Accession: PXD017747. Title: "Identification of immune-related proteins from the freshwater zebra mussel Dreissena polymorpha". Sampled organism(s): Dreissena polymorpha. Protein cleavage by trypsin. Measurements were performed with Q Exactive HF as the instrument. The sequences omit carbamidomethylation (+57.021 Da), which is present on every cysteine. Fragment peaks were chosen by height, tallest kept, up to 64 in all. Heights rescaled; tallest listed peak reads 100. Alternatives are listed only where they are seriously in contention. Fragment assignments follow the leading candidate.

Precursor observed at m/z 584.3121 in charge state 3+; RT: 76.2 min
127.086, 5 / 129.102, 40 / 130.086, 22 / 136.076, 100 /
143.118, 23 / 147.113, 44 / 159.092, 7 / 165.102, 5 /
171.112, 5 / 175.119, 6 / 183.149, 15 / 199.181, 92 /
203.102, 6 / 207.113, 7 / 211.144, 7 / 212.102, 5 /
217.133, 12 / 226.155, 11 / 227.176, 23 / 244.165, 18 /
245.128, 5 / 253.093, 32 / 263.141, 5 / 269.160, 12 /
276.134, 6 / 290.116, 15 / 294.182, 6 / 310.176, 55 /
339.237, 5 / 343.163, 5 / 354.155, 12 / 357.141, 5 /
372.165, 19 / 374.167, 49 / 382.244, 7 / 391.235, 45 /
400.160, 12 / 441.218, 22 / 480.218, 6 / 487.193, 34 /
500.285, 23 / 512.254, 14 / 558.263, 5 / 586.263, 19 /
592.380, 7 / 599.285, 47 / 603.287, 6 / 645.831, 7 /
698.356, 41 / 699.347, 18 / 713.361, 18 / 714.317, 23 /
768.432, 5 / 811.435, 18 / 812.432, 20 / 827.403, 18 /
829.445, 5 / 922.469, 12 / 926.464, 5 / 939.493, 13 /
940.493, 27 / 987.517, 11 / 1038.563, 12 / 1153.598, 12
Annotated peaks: 147.113 is y(1), 310.176 is y(2), 441.218 is y(3), 512.254 is y(4), 599.285 is y(5), 698.356 is y(6), 811.435 is y(7), 939.493 is y(8), 1038.563 is y(9), 1153.598 is y(10), 645.831 is y(11)^2, 227.176 is b(2), 713.361 is b(6), 812.432 is b(7), 940.493 is b(8), 129.102 is y(1)-H2O, 130.086 is y(1)-NH3, 922.469 is b(8)-H2O, 199.181 is a(2), 253.093 is int HD, 290.116 is int SAM, 343.163 is int DVQ, 354.155 is int SFH-H2O, 372.165 is int SFH, 400.160 is int FHD, 480.218 is int HDVQ, 487.193 is int SFHD, 136.076 is imm(Y)
Candidate peptides:
  LLSFHDVQIVSAMYK, 99%
Mods: none
Formula: C81H127N19O22S
Calculated mass: 1749.9124 Da
Matched intensity: 65%
Bond coverage: 12 of 14
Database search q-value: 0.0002
Protein match: Metalloendopeptidase (DPMN_150155, A0A9D4FH62)
Order not fixed by the main ion series: S3-F4